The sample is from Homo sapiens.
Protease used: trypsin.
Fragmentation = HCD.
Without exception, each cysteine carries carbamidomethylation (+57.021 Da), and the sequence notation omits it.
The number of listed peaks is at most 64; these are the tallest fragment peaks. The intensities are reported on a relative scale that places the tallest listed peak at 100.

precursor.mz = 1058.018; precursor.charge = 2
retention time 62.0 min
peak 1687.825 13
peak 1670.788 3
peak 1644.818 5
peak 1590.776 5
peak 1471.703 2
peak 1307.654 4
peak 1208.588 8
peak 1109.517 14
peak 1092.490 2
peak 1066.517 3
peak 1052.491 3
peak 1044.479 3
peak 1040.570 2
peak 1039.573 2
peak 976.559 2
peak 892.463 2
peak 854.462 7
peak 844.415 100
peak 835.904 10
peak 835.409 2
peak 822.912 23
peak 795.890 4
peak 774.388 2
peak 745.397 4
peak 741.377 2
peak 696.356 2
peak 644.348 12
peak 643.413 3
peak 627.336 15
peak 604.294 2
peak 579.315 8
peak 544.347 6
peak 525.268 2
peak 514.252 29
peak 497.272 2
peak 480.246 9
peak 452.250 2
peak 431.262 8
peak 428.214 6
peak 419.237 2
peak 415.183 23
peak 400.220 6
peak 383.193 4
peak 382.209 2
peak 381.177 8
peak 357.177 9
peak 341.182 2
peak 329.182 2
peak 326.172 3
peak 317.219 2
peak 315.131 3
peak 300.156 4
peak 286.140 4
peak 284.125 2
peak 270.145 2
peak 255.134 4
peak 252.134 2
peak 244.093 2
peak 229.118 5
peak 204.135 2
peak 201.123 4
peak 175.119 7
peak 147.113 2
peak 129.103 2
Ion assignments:
175.119,y1
419.237,y3
644.348,y5
745.397,y6
892.463,y7
1052.491,y8
1109.517,y9
1208.588,y10
1307.654,y11
1590.776,y14
795.890,y14^2
1687.825,y15
844.415,y15^2
229.118,b2
300.156,b3
357.177,b4
428.214,b5
525.268,b6
1471.703,b15
1092.490,y9-NH3
1670.788,y15-NH3
835.409,y15-H2O^2
835.904,y15-NH3^2
201.123,a2
329.182,a4
400.220,a5
497.272,a6
252.134,int PPG
284.125,int PGE
286.140,int GEV
381.177,int PPGE
383.193,int PGEV
480.246,int PPGEV
579.315,int PPGEVV
Putative peptide: DLAGAPPGEVVGCFTPQSR[Deamidated]R
Confidence in the match: highly likely
Alternative assignments: DLAGAPPGEVVGCFTPQ[Deamidated]SRR [less likely]
The doubt is over which residue is modified.
Formula: C90H143N27O30S
Monoisotopic mass: 2114.0215 Da
Matched intensity: 62%
Bond coverage: 14 of 19
Protein match: Plakophilin-3 (PKP3, Q9Y446)
Protein positions: 557-576
Residues the ladder does not order: D1-L2, P7-E9, P16-Q17, S18-R19